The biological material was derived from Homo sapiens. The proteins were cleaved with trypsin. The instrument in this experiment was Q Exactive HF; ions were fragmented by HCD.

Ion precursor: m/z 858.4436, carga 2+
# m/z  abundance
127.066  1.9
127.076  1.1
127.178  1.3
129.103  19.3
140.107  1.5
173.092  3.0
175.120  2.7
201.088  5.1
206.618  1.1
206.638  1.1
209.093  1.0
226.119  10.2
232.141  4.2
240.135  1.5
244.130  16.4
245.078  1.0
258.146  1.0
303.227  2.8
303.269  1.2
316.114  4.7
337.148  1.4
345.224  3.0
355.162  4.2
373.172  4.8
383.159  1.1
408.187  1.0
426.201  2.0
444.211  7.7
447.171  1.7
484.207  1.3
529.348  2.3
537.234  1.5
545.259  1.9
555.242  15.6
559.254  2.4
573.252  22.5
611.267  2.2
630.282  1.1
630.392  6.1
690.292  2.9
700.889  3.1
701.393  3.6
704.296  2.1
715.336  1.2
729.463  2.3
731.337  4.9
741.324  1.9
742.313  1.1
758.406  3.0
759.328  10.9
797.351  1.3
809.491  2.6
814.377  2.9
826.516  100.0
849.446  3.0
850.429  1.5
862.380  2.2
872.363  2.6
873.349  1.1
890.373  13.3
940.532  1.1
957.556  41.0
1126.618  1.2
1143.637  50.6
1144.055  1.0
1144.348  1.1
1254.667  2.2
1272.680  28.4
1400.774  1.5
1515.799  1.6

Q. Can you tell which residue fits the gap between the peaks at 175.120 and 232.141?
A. For a gap of 57.021, the match is glycine (G), with residue mass 57.021.

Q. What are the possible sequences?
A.
#1 AEDKEWMPVTK(+56.03)LGR (0.90)

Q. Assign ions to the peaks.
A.
- 175.120: y1
- 232.141: y2
- 345.224: y3
- 529.348: y4
- 630.392: y5
- 729.463: y6
- 826.516: y7
- 957.556: y8
- 1143.637: y9
- 1272.680: y10
- 1400.774: y11
- 700.889: y11^2
- 1515.799: y12
- 758.406: y12^2
- 201.088: b2
- 316.114: b3
- 444.211: b4
- 573.252: b5
- 759.328: b6
- 890.373: b7
- 809.491: y7-17
- 940.532: y8-17
- 1126.618: y9-17
- 1254.667: y10-18
- 426.201: b4-18
- 555.242: b5-18
- 741.324: b6-18
- 742.313: b6-17
- 872.363: b7-18
- 873.349: b7-17
- 173.092: a2
- 545.259: a5
- 731.337: a6
- 862.380: a7
- 849.446: precursor-18^2
- 240.135: internal KE-18
- 244.130: internal DK
- 245.078: internal ED
- 258.146: internal KE
- 355.162: internal EDK-18
- 373.172: internal EDK
- 447.171: internal EWM
- 559.254: internal DKEW
- 701.393: y11^2 iso1

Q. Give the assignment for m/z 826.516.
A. For m/z 826.516, the assignment is y7: the last 7 residues (PVTKLGR), charge 1+.

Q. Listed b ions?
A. b2, b3, b4, b5, b6 and b7.

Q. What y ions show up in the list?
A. y1, y2, y3, y4, y5, y6, y7, y8, y9, y10, y11 and y12.